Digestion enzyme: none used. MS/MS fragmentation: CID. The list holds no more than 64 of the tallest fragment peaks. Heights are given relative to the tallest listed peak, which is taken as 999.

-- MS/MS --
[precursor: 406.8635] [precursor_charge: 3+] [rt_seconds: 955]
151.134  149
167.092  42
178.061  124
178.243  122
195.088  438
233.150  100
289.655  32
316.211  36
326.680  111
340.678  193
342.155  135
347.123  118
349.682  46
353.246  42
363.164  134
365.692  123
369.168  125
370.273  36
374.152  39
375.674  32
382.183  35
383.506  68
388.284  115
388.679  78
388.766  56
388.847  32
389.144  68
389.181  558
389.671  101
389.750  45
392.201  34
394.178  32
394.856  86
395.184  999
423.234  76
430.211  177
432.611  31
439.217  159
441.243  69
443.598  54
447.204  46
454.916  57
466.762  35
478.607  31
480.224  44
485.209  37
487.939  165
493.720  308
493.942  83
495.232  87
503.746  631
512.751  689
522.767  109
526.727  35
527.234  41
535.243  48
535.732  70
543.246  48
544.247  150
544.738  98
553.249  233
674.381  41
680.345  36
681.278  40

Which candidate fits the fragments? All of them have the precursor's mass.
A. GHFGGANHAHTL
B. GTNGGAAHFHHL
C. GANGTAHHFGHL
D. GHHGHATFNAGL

Answer: A, GHFGGANHAHTL.

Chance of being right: 99%
Fragment assignments: {"512.751": "y10 2+", "503.746": "y10-H2O 2+", "195.088": "b2", "493.720": "b10 2+", "430.211": "y9-H2O 2+", "439.217": "y9 2+", "544.247": "b11 2+", "342.155": "b3", "389.671": "b8 2+", "233.150": "y2", "423.234": "y4-H2O", "535.732": "b11-NH3 2+", "441.243": "y4", "535.243": "b11-H2O 2+", "167.092": "a2", "527.234": "b6", "485.209": "b10-NH3 2+", "289.655": "y5 2+"}